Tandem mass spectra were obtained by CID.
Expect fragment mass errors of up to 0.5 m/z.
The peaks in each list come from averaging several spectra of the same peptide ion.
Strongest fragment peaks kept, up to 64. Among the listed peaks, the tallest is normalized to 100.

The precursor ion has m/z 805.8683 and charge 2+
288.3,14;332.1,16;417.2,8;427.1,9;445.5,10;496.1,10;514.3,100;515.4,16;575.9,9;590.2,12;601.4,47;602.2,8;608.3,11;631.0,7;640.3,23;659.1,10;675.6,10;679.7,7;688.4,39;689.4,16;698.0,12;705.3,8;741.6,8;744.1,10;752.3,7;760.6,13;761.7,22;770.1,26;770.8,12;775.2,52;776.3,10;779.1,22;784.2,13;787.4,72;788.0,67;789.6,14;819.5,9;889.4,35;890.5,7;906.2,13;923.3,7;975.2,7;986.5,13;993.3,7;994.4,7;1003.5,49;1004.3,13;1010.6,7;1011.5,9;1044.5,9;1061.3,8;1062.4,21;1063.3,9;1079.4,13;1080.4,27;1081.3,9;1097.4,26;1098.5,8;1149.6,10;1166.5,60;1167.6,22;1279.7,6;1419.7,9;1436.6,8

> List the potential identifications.
SEDIYNNSSSPELR
Confidence: high, 99%

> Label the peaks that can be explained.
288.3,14 [y2+];332.1,16 [b3+];417.2,8 [?];427.1,9 [b4-H2O+];445.5,10 [y8++];496.1,10 [?];514.3,100 [y4+];515.4,16 [y4+ iso1];575.9,9 [?];590.2,12 [b5-H2O+];601.4,47 [y5+];602.2,8 [?];608.3,11 [b5+];631.0,7 [?];640.3,23 [y11++];659.1,10 [?];675.6,10 [?];679.7,7 [?];688.4,39 [y6+];689.4,16 [y6+ iso1];698.0,12 [y12++];705.3,8 [b6-NH3+];741.6,8 [?];744.1,10 [?];752.3,7 [?];760.6,13 [?];761.7,22 [?];770.1,26 [?];770.8,12 [?];775.2,52 [y7+];776.3,10 [y7+ iso1];779.1,22 [?];784.2,13 [?];787.4,72 [?];788.0,67 [?];789.6,14 [?];819.5,9 [?];889.4,35 [y8+];890.5,7 [y8+ iso1];906.2,13 [?];923.3,7 [b8+];975.2,7 [?];986.5,13 [y9-NH3+];993.3,7 [b9-NH3+];994.4,7 [?];1003.5,49 [y9+];1004.3,13 [?];1010.6,7 [b9+];1011.5,9 [?];1044.5,9 [?];1061.3,8 [?];1062.4,21 [?];1063.3,9 [?];1079.4,13 [b10-H2O+];1080.4,27 [b10-NH3+];1081.3,9 [b10-NH3+ iso1];1097.4,26 [b10+];1098.5,8 [b10+ iso1];1149.6,10 [y10-NH3+];1166.5,60 [y10+];1167.6,22 [y10+ iso1];1279.7,6 [y11+];1419.7,9 [?];1436.6,8 [b13+]

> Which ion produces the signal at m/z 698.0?
m/z 698.0 = y12++; the last 12 residues (DIYNNSSSPELR), charge 2+.

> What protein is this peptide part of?
Galactokinase (gal1, Q9HDU2), residues 427 to 440.

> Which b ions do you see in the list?
b3, b5, b8, b9, b10 and b13.

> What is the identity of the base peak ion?
The peak at m/z 514.3 comes from y4+, that is, the last 4 residues (PELR), charge 1+.